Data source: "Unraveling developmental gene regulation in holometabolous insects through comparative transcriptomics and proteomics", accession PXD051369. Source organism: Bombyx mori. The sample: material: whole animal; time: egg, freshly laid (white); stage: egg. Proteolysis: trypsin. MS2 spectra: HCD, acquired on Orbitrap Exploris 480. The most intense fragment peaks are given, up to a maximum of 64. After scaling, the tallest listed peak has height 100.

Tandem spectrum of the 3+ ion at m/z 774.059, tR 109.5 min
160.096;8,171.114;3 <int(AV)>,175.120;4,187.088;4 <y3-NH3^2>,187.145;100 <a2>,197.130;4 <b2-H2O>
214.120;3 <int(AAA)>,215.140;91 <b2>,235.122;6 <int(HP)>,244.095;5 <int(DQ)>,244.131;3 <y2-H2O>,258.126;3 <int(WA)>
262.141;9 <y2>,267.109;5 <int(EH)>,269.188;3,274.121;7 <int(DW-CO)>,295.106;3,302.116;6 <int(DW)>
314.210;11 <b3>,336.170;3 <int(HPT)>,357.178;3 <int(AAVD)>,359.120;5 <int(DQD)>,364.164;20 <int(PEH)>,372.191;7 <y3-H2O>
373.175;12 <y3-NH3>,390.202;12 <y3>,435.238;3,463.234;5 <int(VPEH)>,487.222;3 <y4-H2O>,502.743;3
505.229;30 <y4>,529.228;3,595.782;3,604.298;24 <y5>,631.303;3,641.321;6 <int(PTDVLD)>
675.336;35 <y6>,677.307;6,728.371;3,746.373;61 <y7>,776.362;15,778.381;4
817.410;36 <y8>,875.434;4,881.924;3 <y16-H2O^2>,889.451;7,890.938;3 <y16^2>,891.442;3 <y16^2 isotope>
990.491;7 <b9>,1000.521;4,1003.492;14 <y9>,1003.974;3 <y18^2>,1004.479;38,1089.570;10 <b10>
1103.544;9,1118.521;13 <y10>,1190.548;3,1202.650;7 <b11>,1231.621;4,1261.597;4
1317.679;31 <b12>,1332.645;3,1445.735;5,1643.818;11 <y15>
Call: TLVPEHPTDVLDWAAAVDQDK
Reliability: 99%
Elemental formula: C103H158N26O35 | Calculated monoisotopic mass: 2319.1383 Da | Share of listed intensity explained: 81% | Cleavages seen: 15 of 20 | Residues whose order the peaks leave open: T1-L2, P4-E5, P7-D9, D20-K21